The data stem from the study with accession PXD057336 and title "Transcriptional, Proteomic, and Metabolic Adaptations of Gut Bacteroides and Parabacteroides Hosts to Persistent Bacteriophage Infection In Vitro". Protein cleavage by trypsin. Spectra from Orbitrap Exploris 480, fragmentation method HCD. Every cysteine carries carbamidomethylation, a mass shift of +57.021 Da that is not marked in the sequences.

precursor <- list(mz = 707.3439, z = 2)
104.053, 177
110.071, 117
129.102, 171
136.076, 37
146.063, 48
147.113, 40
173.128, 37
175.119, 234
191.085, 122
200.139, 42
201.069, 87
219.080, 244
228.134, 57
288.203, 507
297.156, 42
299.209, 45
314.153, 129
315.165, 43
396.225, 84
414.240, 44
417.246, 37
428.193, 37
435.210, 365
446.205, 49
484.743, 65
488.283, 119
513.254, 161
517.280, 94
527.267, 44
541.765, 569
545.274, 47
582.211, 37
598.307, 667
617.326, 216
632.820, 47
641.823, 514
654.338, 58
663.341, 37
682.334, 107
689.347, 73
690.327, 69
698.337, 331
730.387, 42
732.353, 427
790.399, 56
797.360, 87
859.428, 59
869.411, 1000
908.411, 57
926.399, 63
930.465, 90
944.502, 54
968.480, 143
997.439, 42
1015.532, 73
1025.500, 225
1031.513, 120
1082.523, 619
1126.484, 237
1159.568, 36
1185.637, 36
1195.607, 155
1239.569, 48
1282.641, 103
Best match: MSLGGVHDEAEIR
How sure: 99%
Formula: C58H96N18O21S; Monoisotopic mass: 1412.6718 Da; Explained intensity: 85%; Bonds covered: 12 of 12; Order not shown by the fragments: none
Assignments: [(175.119, "y1"), (288.203, "y2"), (417.246, "y3"), (488.283, "y4"), (617.326, "y5"), (732.353, "y6"), (869.411, "y7"), (435.210, "y7++"), (968.480, "y8"), (484.743, "y8++"), (1025.500, "y9"), (513.254, "y9++"), (1082.523, "y10"), (541.765, "y10++"), (1195.607, "y11"), (598.307, "y11++"), (1282.641, "y12"), (641.823, "y12++"), (219.080, "b2"), (446.205, "b5"), (545.274, "b6"), (682.334, "b7"), (797.360, "b8"), (926.399, "b9"), (997.439, "b10"), (1126.484, "b11"), (1239.569, "b12"), (632.820, "y12-H2O++"), (201.069, "b2-H2O"), (314.153, "b3-H2O"), (428.193, "b5-H2O"), (527.267, "b6-H2O"), (191.085, "a2"), (517.280, "a6"), (654.338, "a7"), (698.337, "precursor-H2O++"), (228.134, "internal-LGG"), (315.165, "internal-SLGG"), (104.053, "Imm-M"), (110.071, "Imm-H")]